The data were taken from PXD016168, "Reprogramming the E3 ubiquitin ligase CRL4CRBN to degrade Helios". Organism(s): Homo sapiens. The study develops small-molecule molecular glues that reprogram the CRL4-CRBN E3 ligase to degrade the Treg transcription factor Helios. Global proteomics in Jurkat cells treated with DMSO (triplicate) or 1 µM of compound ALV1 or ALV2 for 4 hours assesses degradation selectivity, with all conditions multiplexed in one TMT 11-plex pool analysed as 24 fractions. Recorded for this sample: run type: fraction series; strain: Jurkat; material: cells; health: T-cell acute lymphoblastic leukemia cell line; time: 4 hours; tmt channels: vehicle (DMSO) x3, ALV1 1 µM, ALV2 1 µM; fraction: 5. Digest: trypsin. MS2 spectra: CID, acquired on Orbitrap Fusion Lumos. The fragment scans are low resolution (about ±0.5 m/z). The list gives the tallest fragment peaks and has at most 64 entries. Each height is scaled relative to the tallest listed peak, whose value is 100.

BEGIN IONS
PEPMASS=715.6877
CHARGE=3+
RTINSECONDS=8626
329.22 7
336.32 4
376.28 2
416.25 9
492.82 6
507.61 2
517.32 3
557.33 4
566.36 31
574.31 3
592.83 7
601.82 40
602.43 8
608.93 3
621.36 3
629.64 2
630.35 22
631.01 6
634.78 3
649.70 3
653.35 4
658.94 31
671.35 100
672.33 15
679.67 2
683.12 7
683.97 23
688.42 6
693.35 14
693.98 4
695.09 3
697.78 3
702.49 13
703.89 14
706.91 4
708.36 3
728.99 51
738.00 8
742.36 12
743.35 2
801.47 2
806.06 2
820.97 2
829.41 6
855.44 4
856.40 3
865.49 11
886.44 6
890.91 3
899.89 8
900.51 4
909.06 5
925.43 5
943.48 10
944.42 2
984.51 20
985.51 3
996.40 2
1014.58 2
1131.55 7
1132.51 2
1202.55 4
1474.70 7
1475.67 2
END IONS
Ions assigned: 329.22 y3 | 416.25 y4 | 574.31 y6 | 671.35 y7 | 336.32 y7²⁺ | 742.36 y8 | 829.41 y9 | 886.44 y10 | 943.48 y11 | 1014.58 y12 | 708.36 b4 | 855.44 b5 | 984.51 b6 | 1131.55 b7 | 566.36 b7²⁺ | 1202.55 b8 | 601.82 b8²⁺ | 630.35 b9²⁺ | 658.94 b10²⁺ | 702.49 b11²⁺ | 1474.70 b12 | 738.00 b12²⁺ | 865.49 b15²⁺ | 909.06 b16²⁺ | 653.35 y7-H2O | 925.43 y11-H2O | 621.36 b9-H2O²⁺ | 693.35 b11-H2O²⁺ | 728.99 b12-H2O²⁺ | 806.06 b14-H2O²⁺ | 899.89 b16-H2O²⁺ | 672.33 y7 isotope | 743.35 y8 isotope | 944.42 y11 isotope | 985.51 b6 isotope | 1132.51 b7 isotope | 1475.67 b12 isotope
Call: (+229.16)-ISDYFEFAGGSAPGTSPGR (secure)
Monoisotopic mass: 2144.0377 Da
Error: +1.6 ppm
Explained intensity: 79%
Residues the ladder does not order: I1-Y4, G14-T15, P17-R19